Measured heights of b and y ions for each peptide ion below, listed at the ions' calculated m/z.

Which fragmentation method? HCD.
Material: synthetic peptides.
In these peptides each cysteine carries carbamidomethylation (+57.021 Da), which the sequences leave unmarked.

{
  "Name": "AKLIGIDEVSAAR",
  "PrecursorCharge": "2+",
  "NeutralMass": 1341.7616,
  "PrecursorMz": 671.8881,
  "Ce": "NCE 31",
  "x": [175.119, 200.139, 246.156, 313.223, 404.225, 426.307, 483.329, 503.294, 515.780, 596.413, 632.336, 711.440, 747.363, 860.447, 917.469, 939.551, 1030.553, 1143.637],
  "intensity": [5, 7, 2, 14, 4, 19, 5, 5, 1, 5, 12, 2, 26, 13, 100, 2, 45, 24],
  "ann": ["y1", "b2", "y2", "b3", "y4", "b4", "b5", "y5", "y10(2+)", "b6", "y6", "b7", "y7", "y8", "y9", "b9", "y10", "y11"]
}

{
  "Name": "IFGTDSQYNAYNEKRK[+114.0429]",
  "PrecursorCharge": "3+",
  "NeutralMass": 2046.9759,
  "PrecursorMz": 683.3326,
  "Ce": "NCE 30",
  "x": [261.160, 318.181, 417.257, 476.254, 511.773, 545.352, 568.794, 650.326, 674.394, 714.355, 749.346, 757.871, 788.437, 815.384, 865.908, 894.421, 951.501, 967.953, 1022.538, 1136.581, 1299.644],
  "intensity": [12, 2, 3, 1, 2, 4, 2, 8, 1, 4, 2, 20, 6, 16, 12, 100, 8, 42, 7, 9, 6],
  "ann": ["b2", "b3", "y2", "y6(2+)", "y7(2+)", "y3", "y8(2+)", "y9(2+)", "y4", "y10(2+)", "b7", "y11(2+)", "y5", "y12(2+)", "y13(2+)", "y14(2+)", "y6", "y15(2+)", "y7", "y8", "y9"]
}

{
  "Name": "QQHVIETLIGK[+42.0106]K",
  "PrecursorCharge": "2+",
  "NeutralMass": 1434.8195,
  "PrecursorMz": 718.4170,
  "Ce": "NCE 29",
  "x": [147.113, 257.124, 317.218, 374.240, 394.183, 487.324, 493.252, 590.358, 654.388, 701.456, 830.498, 836.426, 943.582, 1042.651, 1119.616, 1179.710],
  "intensity": [30, 10, 21, 50, 19, 23, 6, 68, 4, 17, 41, 4, 100, 44, 5, 48],
  "ann": ["y1", "b2", "y2", "y3", "b3", "y4", "b4", "y10(2+)", "y11(2+)", "y6", "y7", "b7", "y8", "y9", "b10", "y10"]
}